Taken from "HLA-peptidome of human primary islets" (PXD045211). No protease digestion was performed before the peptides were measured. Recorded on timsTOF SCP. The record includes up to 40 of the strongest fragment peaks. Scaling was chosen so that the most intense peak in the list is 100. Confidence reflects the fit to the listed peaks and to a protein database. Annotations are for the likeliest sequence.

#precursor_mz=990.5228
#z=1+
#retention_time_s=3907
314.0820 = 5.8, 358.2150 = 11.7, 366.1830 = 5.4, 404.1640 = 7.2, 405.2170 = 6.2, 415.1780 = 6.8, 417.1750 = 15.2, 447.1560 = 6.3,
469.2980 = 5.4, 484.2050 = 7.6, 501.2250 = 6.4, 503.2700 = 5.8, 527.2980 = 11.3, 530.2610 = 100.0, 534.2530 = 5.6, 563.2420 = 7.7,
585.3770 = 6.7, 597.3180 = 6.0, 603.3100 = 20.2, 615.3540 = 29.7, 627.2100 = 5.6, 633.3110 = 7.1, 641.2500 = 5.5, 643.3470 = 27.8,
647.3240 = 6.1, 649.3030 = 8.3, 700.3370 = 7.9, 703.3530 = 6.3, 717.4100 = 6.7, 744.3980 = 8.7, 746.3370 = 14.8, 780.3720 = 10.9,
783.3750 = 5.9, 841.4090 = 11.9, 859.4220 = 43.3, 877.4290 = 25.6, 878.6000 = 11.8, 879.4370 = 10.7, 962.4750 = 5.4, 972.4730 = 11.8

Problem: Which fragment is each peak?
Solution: b5 at 530.2610, b8 at 859.4220, a6 at 615.3540, b6 at 643.3470, y8 at 877.4290, int(PFGD) at 417.1750, b8-H2O at 841.4090, b3 at 358.2150, y7 at 780.3720, b7 at 744.3980, y6 at 633.3110

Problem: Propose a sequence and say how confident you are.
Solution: IPFGDITDI
How sure: 0.99

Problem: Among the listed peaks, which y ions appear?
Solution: y6, y7 and y8.

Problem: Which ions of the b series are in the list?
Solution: b3, b5, b6, b7 and b8.

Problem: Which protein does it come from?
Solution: Peptidyl-prolyl cis-trans isomerase E (PPIE, Q9UNP9), residues 27 to 35.